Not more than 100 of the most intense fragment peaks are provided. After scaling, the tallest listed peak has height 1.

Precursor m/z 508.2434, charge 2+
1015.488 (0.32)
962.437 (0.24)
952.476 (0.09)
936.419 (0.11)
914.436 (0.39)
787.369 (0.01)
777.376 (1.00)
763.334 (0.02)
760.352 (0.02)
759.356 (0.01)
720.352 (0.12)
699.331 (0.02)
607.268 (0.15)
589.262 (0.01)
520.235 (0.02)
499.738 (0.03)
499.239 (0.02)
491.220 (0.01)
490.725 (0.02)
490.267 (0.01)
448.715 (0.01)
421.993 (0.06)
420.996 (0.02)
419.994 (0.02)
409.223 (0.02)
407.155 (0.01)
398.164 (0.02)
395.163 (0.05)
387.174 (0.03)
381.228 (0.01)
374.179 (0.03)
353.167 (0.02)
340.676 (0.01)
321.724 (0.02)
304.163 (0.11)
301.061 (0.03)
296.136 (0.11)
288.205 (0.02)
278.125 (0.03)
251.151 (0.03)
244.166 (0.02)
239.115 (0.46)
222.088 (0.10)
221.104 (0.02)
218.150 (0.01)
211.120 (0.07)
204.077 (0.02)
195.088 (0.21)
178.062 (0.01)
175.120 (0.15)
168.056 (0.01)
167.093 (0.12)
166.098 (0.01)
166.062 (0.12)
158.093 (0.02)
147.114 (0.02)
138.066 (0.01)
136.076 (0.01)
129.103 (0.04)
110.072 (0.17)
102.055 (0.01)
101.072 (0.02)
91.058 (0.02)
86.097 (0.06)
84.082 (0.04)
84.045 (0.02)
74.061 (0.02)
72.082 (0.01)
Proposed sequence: THGLSSEER [very strong, 99%]
Theoretical neutral mass: 1014.4730 Da
Cleavages seen: 7 of 8
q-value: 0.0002
Neutral mass: 1014.472 Da
Order taken from the database: S6-E7
Fragment assignments: 74.061: a1, 84.045: imm(E-H2O), 86.097: imm(L/I), 102.055: imm(E), 110.072: imm(H), 158.093: y1-NH3, 167.093: internal-HG-CO, 175.120: y1, 195.088: internal-HG, 211.120: a2, 221.104: b2-H2O, 239.115: b2, 278.125: b3-H2O, 296.136: b3, 304.163: y2, 381.228: a4, 409.223: b4, 448.715: y8-H2O++, 499.239: prec-H2O++, 499.738: prec-H2O++ iso1, 520.235: y4, 589.262: y5-H2O, 607.268: y5, 720.352: y6, 760.352: y7-NH3, 777.376: y7, 914.436: y8, 1015.488: prec

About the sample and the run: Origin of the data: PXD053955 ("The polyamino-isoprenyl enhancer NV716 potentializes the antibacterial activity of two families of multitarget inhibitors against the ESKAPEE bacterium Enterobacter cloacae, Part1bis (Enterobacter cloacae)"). In terms of species, the sample is from Enterobacter cloacae. Conditions of this sample: strain: ATCC 23355; material: cell lysate; extract: streptavidin enrichment of click-labelled proteins. Enzymatic digestion was performed using trypsin. Spectra from Q Exactive Plus. Peaks come from MaxQuant's processed lists, in which most multiply charged fragments are given as 1+.